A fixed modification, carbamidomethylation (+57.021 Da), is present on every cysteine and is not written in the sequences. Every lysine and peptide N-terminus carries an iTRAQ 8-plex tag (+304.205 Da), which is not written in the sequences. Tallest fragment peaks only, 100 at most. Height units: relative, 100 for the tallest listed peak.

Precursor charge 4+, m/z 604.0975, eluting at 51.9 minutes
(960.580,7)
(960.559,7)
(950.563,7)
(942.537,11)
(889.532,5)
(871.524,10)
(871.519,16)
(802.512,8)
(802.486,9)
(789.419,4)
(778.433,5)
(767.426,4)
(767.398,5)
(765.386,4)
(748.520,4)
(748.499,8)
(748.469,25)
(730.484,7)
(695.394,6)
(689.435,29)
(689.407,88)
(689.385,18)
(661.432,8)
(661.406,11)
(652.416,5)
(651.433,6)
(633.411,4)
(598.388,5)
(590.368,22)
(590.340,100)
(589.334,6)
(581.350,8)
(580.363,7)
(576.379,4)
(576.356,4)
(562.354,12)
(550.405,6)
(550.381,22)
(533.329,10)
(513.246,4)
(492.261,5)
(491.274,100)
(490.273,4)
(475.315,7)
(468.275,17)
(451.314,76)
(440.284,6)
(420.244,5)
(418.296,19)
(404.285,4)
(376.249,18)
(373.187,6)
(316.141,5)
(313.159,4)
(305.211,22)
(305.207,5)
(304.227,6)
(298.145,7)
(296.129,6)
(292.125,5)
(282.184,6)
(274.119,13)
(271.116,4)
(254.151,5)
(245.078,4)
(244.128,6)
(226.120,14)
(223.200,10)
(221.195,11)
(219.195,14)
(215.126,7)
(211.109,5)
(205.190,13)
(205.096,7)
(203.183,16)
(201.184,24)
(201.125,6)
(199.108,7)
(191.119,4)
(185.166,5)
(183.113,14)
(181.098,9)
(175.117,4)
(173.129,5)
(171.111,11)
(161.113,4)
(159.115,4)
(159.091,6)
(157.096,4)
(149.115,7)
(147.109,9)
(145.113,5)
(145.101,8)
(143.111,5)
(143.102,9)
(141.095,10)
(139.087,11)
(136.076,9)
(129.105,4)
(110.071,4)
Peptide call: ADVVISAFGSVLSDPTVK - high
PTMs: only the fixed ones | Calculated monoisotopic mass: 2412.3726 Da | Precursor error: -4.8 ppm | Intensity explained: 48% | Protein's organism: Felis catus
Fragment matches: y1 at 451.314, y2 at 550.381, y3 at 651.433, y4 at 748.499, b1 at 376.249, b2 at 491.274, b3 at 590.340, b4 at 689.407, b5 at 802.486, b6 at 889.532, b7 at 960.559, y3-H2O at 633.411, y4-H2O at 730.484, b6-H2O at 871.519, b7-H2O at 942.537, a3 at 562.354, internal PT-CO at 171.111, internal PT-H2O at 181.098, internal PT at 199.108, internal FG at 205.096, internal GSV at 244.128, internal FGS-H2O at 274.119, internal FGS at 292.125, cleaved tag at 305.211

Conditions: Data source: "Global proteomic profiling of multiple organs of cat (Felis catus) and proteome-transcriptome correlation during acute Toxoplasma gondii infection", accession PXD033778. Organism(s): Felis catus. Cleaved with trypsin. Instrument: TripleTOF 5600.